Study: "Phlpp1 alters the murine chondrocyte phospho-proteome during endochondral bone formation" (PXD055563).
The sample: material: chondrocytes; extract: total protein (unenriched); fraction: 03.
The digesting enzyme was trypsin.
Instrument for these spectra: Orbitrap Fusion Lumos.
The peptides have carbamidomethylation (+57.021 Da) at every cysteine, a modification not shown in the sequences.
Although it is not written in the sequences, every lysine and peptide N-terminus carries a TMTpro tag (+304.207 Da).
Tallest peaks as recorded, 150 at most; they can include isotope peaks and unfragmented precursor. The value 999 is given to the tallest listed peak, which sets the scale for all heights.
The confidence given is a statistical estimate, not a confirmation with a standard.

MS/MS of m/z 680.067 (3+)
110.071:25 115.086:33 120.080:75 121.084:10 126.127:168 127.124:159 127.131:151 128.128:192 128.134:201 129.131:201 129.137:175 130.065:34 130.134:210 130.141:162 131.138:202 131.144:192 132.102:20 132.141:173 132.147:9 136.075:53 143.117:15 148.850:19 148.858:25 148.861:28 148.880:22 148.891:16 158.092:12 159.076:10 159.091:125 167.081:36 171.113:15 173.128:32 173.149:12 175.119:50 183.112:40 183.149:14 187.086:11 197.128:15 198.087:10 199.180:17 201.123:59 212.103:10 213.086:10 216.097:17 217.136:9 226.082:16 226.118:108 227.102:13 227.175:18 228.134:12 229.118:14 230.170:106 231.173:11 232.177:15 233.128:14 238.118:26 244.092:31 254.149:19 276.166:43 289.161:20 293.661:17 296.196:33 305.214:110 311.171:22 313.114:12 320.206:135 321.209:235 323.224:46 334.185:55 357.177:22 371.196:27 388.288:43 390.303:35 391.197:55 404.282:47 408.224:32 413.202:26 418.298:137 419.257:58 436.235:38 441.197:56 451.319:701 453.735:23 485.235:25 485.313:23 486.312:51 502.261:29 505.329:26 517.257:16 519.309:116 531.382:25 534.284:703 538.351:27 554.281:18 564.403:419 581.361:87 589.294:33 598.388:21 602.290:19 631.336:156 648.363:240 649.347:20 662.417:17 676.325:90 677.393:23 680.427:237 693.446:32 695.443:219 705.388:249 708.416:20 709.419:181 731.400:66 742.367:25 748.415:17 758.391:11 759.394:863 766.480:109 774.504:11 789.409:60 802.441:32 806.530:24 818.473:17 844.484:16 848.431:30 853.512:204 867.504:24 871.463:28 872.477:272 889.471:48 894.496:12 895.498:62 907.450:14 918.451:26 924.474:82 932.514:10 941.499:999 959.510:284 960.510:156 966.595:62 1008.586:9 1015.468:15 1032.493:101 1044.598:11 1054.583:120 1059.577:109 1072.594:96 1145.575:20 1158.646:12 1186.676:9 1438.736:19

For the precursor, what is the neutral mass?
Using (m/z − 1.00728) × 3, the mass is 2037.179 Da.

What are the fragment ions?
{"941.499": "b6-H2O", "759.394": "b4", "534.284": "b2", "451.319": "y1", "564.403": "y2", "959.510": "b6", "872.477": "b5", "695.443": "y3", "130.134": "reporter ion", "853.512": "y5", "131.138": "reporter ion", "128.134": "reporter ion", "129.131": "reporter ion", "131.144": "reporter ion", "128.128": "reporter ion", "129.137": "reporter ion", "132.141": "reporter ion", "126.127": "reporter ion", "130.141": "reporter ion", "127.124": "reporter ion", "631.336": "b3", "960.510": "b6 13C", "127.131": "reporter ion", "1054.583": "b7-H2O", "305.214": "intact tag", "766.480": "y4", "226.118": "internal PQ", "1072.594": "b7", "731.400": "a4", "966.595": "y6", "201.123": "internal LS", "419.257": "b1", "183.112": "internal LS-H2O", "173.128": "internal LS-CO", "742.367": "b4-NH3", "227.175": "internal LI", "199.180": "internal LI-CO", "844.484": "a5", "517.257": "b2-NH3", "1044.598": "a7", "159.076": "internal SA", "213.086": "internal DP", "132.147": "reporter ion"}

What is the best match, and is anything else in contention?
- NDPQLSLISAMIK (confidence 99%)

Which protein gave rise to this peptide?
Signal transducing adapter molecule 1 (Stam, P70297), residues 121 to 133.

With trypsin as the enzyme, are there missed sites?
Missed cleavages: none.